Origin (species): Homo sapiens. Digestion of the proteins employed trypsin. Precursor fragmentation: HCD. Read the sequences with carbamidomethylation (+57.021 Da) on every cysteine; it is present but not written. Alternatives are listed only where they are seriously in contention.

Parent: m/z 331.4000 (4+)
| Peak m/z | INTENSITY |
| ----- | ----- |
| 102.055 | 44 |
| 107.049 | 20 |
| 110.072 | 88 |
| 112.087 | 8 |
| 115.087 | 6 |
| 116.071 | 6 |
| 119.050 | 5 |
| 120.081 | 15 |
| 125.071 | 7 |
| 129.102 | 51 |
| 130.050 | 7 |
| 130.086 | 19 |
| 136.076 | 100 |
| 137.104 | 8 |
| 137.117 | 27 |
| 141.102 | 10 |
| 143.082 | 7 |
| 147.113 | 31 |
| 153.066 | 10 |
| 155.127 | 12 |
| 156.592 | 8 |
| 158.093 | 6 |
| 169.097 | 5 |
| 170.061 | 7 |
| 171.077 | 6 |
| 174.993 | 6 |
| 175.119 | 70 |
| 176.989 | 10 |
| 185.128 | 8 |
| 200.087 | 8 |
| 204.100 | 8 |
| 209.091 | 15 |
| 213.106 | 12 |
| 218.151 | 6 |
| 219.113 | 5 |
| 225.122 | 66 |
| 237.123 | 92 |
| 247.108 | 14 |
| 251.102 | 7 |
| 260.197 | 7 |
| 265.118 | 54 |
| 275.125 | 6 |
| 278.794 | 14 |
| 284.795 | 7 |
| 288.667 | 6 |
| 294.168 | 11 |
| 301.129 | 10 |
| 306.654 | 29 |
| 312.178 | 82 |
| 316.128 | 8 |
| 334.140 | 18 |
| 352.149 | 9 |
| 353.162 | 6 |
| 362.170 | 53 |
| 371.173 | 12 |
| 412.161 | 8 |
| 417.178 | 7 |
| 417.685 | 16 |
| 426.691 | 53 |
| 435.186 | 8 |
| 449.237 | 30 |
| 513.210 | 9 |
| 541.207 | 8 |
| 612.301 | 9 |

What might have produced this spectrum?
TYSTEEYHHR
Reliability: 99%

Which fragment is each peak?
imm E: 102.055
imm H: 110.072
imm R-NH3: 112.087
imm Y: 136.076
y2++: 156.592
y1-NH3+: 158.093
y1+: 175.119
y3++: 225.122
a2+: 237.123
b2-H2O+: 247.108
internal YS: 251.102
b2+: 265.118
internal HH: 275.125
y2-H2O+: 294.168
internal YH: 301.129
y4++: 306.654
y2+: 312.178
b3-H2O+: 334.140
b3+: 352.149
y5-H2O++: 362.170
y5++: 371.173
y6-H2O++: 426.691
b4-H2O+: 435.186
y3+: 449.237
y4+: 612.301

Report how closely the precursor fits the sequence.
That is an error of +1.6 ppm, since the calculated m/z is 331.3995.

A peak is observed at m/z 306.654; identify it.
Assignment for m/z 306.654: y4++, i.e. the last 4 residues (YHHR), charge 2+.

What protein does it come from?
Pro-cathepsin H (CTSH, P09668), residues 45 to 54.